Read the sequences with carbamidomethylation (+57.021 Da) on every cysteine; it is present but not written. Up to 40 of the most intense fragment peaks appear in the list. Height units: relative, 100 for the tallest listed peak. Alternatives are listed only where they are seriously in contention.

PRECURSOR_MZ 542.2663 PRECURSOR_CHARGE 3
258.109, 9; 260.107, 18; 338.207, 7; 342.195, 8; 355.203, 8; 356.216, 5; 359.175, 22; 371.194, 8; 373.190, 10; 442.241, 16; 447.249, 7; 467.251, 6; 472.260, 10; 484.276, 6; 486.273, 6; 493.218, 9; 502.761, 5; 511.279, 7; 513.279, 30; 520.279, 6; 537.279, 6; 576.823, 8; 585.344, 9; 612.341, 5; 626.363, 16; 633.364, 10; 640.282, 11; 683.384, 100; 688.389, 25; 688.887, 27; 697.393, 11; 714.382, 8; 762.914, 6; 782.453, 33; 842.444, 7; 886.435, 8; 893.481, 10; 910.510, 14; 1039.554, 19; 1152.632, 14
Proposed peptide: KGPMTLEEVFSCAR (60%)
Marked peaks: {"493.218": "y4", "640.282": "y5", "886.435": "b8"}
Probable co-eluting peptide: VMQLLEQVGLASHAK [z=3] - b3 359.175, y4 442.241, b4 472.260, y5 513.279, b5 585.344, y6 626.363, y7 683.384, b6 714.382, y8 782.453, b7 842.444, y9 910.510, y10 1039.554, y11 1152.632

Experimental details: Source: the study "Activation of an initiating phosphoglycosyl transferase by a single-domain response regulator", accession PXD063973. Taxonomy: Myxococcus xanthus DK 1622. Recorded for this sample: strain: DK1622 background; material: cells. Protease used: trypsin. Fragment spectra were generated by HCD and measured on Orbitrap Exploris 480.